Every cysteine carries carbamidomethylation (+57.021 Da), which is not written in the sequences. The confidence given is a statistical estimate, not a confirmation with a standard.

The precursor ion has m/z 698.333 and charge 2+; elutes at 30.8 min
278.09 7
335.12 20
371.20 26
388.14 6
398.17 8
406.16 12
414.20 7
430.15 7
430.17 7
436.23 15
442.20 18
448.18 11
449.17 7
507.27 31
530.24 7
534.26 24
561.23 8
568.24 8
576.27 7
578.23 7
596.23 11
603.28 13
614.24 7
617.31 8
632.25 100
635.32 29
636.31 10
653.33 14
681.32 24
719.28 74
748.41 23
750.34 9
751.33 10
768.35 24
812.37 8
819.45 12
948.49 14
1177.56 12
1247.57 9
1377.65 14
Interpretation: FANDEALQAGFGR
Posterior probability: 0.99
Molecular formula: C61H90N18O20
Theoretical neutral mass: 1394.6579 Da
Matched intensity: 24%
Cleavages seen: 7 of 12
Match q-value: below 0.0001
From protein: Acetyl-coenzyme A carboxylase carboxyl transferase subunit alpha (accA, Q57AM5)
Organism: Brucella abortus
Precursor neutral mass: 1394.651 Da
Stretches of unproven order: F1-A2, N3-D4, G10-R13
Fragment annotation:
278.09 7 unknown
335.12 20 unknown
371.20 26 unknown
388.14 6 unknown
398.17 8 unknown
406.16 12 unknown
414.20 7 unknown
430.15 7 internal ANDE
430.17 7 b4-H2O
436.23 15 y4
442.20 18 unknown
448.18 11 b4
449.17 7 unknown
507.27 31 y5
530.24 7 unknown
534.26 24 unknown
561.23 8 unknown
568.24 8 unknown
576.27 7 unknown
578.23 7 unknown
596.23 11 unknown
603.28 13 unknown
614.24 7 unknown
617.31 8 unknown
632.25 100 unknown
635.32 29 y6
636.31 10 unknown
653.33 14 unknown
681.32 24 unknown
719.28 74 unknown
748.41 23 y7
750.34 9 unknown
751.33 10 unknown
768.35 24 unknown
812.37 8 unknown
819.45 12 y8
948.49 14 y9
1177.56 12 y11
1247.57 9 unknown
1377.65 14 unknown

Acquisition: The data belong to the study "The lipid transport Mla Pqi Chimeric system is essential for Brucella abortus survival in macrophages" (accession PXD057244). Source organism: Brucella abortus. Recorded for this sample: material: cell lysate; extract: Strep-tag affinity pull-down of MpcA (MagStrep XT beads). enzyme=trypsin. Spectrometer: timsTOF Pro.